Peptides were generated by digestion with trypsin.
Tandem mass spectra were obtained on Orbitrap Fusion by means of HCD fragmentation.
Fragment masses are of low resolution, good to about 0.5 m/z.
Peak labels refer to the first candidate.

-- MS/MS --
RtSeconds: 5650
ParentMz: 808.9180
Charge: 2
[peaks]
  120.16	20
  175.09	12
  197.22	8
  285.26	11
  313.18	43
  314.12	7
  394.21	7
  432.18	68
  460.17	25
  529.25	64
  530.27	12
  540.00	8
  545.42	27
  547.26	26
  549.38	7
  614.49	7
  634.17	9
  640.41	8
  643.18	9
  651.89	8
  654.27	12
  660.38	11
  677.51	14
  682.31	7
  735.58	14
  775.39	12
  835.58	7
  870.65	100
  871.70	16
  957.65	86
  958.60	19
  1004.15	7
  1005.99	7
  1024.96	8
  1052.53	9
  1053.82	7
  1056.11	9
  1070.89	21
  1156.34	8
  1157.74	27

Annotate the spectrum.
175.09 (y1 +R), 432.18 (y4 +GTV), 545.42 (y5 +L), 870.65 (y8 +PEV), 957.65 (y9 +S), 1157.74 (y11 +SL), 313.18 (b4), 460.17 (b5 +F), 547.26 (b6 +S), 660.38 (b7 +L), 529.25 (b6-H2O), 285.26 (a4), 120.16 (imm. F), 871.70 (y8 13C), 958.60 (y9 13C)

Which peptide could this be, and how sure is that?
(-17.03)-QSGGFSLSPEVLGTVR, confident

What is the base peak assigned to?
The peak at m/z 870.65 is y8: the last 8 residues (PEVLGTVR), charge 1+.

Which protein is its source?
Threonine synthase (BK022_13840, A0A1S1P8E9), residues 340 to 355; number of other genes with the same peptide: 2.

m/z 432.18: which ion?
It is y4 at m/z 432.18: the last 4 residues (GTVR), charge 1+.